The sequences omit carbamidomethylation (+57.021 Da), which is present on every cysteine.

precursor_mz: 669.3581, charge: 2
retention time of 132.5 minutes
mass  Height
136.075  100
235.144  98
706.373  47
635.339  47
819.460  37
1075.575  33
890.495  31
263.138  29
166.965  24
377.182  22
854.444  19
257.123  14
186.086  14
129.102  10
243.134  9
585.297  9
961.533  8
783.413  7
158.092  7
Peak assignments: 635.339 y5, 706.373 y6 +A, 819.460 y7 +I, 890.495 y8 +A, 961.533 y9 +A, 1075.575 y10 +N, 263.138 b2 +YV, 377.182 b3 +N, 129.102 y1-H2O, 235.144 a2, 158.092 NA-CO internal, 186.086 NA internal, 257.123 NAA internal, 136.075 imm. Y
Call: YVNAAIAPDYLK - near certain, 99%
Elemental formula: C63H96N14O18
Calculated mass: 1336.7027 Da
Intensity explained: 88%
Observed mass: 1336.702 Da

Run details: The analysed material came from Pseudomonas putida KT2440. Sample conditions: strain: PaW85 (KT2440 isogenic); material: whole cells; genotype: truA deletion; medium: M9 glucose + casamino acids; time: mid-log phase. Proteins were digested with trypsin. Acquisition instrument: LTQ Orbitrap XL.